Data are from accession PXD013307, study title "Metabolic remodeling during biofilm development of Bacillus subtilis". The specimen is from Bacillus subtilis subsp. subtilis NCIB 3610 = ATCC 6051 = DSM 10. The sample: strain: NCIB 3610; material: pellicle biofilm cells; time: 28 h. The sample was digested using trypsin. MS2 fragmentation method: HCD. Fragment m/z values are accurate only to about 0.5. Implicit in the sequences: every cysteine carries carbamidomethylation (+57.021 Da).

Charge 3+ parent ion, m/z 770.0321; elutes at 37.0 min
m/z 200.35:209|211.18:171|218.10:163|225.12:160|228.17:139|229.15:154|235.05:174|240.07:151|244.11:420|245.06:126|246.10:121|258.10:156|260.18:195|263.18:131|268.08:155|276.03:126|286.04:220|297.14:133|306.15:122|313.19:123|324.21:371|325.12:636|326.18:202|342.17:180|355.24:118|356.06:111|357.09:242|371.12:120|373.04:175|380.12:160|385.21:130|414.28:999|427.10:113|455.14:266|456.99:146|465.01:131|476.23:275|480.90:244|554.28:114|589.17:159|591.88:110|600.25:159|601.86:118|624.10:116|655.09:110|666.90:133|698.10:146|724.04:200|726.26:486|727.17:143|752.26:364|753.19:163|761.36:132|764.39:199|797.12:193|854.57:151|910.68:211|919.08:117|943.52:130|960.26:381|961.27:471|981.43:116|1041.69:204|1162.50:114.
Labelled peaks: 228.17 -> b2 | 258.10 -> y2-NH3 | 324.21 -> b3-H2O | 325.12 -> b3-NH3 | 342.17 -> b3 | 371.12 -> y4-H2O | 455.14 -> b4-H2O | 476.23 -> y5 | 480.90 -> y9++ | 589.17 -> y6 | 666.90 -> y12++ | 726.26 -> y7 | 727.17 -> y7 isotope | 797.12 -> y14++ | 854.57 -> y15++ | 960.26 -> y9 or b16++
Peptide: QVNMQDFLDQEPHHLSGGQK
Reliability: strong
Formula: C98H150N30O33S
Calculated monoisotopic mass: 2307.0702 Da
Explained intensity: 31%
Order taken from the database: Q1-V2, M4-Q5, F7-L8, D9-E11, P12-H13, S16-K20